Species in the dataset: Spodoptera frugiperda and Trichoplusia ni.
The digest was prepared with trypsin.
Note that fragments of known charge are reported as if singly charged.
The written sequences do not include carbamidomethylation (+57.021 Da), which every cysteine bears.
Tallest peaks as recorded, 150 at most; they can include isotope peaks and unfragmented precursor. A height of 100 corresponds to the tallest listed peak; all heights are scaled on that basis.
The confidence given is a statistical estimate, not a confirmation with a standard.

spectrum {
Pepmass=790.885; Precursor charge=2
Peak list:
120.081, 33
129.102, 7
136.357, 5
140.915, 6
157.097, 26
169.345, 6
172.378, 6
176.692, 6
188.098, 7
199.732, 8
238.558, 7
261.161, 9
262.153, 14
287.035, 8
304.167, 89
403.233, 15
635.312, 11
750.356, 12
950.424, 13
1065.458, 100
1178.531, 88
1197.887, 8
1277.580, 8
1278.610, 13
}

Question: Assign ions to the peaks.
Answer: y2 +SR (262.153) | y5 +EML (635.312) | y6 +D (750.356) | y8 +EA (950.424) | y9 +D (1065.458) | y10 +L (1178.531) | y11 +V (1277.580) | b1 +(+43.01)-L (157.097) | b2 +F (304.167) | b3 +V (403.233) | a1 (129.102) | imm(F) (120.081)

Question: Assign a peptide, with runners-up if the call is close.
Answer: (+43.01)-LFVLDEADEMLSR 0.90

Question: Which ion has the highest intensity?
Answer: That peak, m/z 1065.458, is y9: the last 9 residues (DEADEMLSR), charge 1+.

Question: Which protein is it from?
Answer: Eukaryotic initiation factor 4A (LOC118273207, A0A2H1WDX4, Spodoptera frugiperda), residues 193 to 205; it is shared, with other genes numbering 1.

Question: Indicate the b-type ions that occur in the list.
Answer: b1, b2 and b3.

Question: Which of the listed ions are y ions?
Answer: y2, y5, y6, y8, y9, y10 and y11.